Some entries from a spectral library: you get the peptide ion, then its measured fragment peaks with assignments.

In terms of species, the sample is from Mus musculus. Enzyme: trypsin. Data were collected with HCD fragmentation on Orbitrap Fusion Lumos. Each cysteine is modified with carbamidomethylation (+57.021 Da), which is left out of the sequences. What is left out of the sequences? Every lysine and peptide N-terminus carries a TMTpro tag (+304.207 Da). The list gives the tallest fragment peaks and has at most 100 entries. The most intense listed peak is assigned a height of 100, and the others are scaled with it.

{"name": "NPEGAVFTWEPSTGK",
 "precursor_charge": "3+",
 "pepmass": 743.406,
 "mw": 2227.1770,
 "masses": [101.071, 120.081, 136.076, 157.097, 158.092, 159.092, 167.082, 175.119, 178.261, 185.092, 186.087, 187.071, 213.087, 221.129, 226.118, 230.170, 231.113, 232.177, 242.150, 249.123, 249.160, 256.092, 260.140, 268.129, 271.177, 288.119, 288.135, 288.203, 295.104, 299.102, 305.215, 313.114, 316.130, 323.180, 327.166, 330.182, 330.704, 351.691, 365.198, 379.230, 387.209, 388.287, 391.263, 397.241, 403.231, 408.260, 414.218, 419.258, 436.255, 436.744, 442.193, 451.320, 504.277, 508.342, 549.340, 560.802, 561.303, 563.302, 609.389, 632.337, 644.837, 645.350, 660.401, 663.365, 664.366, 696.422, 702.375, 712.363, 729.390, 745.418, 773.412, 775.478, 786.414, 792.471, 793.475, 799.436, 826.434, 827.430, 830.438, 844.486, 872.480, 904.507, 912.521, 922.517, 940.515, 959.479, 1016.500, 1019.548, 1068.573, 1102.587, 1103.558, 1104.532, 1108.590, 1120.597, 1142.544, 1160.556, 1253.580, 1271.591, 1288.615, 1436.719],
 "heights": [9, 14, 39, 5, 3, 34, 4, 12, 7, 7, 4, 5, 2, 3, 6, 6, 3, 3, 5, 4, 3, 3, 6, 3, 3, 2, 8, 57, 2, 5, 8, 2, 5, 5, 3, 4, 2, 23, 7, 5, 17, 3, 2, 14, 3, 3, 3, 28, 18, 10, 7, 15, 5, 27, 9, 2, 2, 3, 20, 5, 7, 11, 2, 2, 100, 18, 14, 4, 46, 6, 59, 3, 4, 3, 75, 14, 3, 89, 21, 4, 41, 6, 5, 7, 29, 7, 19, 11, 6, 13, 9, 6, 2, 8, 5, 30, 2, 5, 5, 3],
 "label": ["", "immonium F", "", "", "", "immonium W", "", "", "", "", "", "", "", "", "", "", "", "", "", "", "", "", "", "", "", "", "", "", "", "", "whole tag", "", "", "", "", "", "", "", "", "", "", "", "a1", "y5^2", "", "", "", "b1", "", "", "", "y1", "", "y2", "", "", "", "", "y3", "", "", "b3", "", "", "", "y4", "b4", "", "", "a5", "b5", "", "", "", "y5", "", "", "", "", "a6", "b6", "y6-H2O", "", "y6", "", "", "", "b7", "", "b8-H2O", "", "", "y7", "b8", "", "", "", "", "", ""]}
Probability: 90%